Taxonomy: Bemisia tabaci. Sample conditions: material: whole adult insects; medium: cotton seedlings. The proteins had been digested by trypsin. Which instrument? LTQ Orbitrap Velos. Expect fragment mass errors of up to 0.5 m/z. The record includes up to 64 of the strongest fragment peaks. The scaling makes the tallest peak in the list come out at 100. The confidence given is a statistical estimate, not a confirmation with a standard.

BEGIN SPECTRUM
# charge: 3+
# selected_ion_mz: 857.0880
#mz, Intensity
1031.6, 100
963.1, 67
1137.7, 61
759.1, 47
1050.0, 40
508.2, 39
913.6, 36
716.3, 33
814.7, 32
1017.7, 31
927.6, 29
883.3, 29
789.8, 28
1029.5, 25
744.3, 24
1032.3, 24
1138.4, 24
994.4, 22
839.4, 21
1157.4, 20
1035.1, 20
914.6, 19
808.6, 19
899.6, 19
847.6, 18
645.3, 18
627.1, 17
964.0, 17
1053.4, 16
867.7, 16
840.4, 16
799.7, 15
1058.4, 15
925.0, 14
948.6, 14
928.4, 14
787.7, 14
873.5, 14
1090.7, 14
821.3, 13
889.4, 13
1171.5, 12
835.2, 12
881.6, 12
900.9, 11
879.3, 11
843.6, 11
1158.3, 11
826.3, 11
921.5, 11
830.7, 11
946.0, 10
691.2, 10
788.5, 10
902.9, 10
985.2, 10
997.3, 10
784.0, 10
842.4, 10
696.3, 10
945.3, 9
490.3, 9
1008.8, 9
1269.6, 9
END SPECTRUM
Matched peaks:
| m/z | ion |
|---|---|
| 508.2 | y4 |
| 645.3 | y5 |
| 744.3 | y6 |
| 994.4 | y8 |
| 1157.4 | y9 |
| 927.6 | y16(2+) |
| 985.2 | y17(2+) |
| 1050.0 | y18(2+) |
| 716.3 | b6 |
| 1058.4 | b10 |
| 1171.5 | b11 |
| 913.6 | b16(2+) |
| 963.1 | b17(2+) |
| 1031.6 | b18(2+) |
| 1137.7 | b20(2+) |
| 759.1 | b20(3+) |
| 1158.3 | y9 M+1 |
Leading candidate: SDRLEDAASLIQLYHIVHPDC[Methylthio]K [near certain, 99%]
PTMs: methylthio (MMTS) blocking on C21
Precursor mass error: -1.7 ppm
Share of listed intensity explained: 45%
Protein match: 28S ribosomal protein S22, mitochondrial (BEMITA_LOCUS3825, A0A9P0A5I6)
Taxon: Bemisia tabaci
Observed mass: 2568.242 Da
Residues whose order the peaks leave open: S1-L4, A7-L10, Q12-L13, H15-I16, P19-D20, C21-K22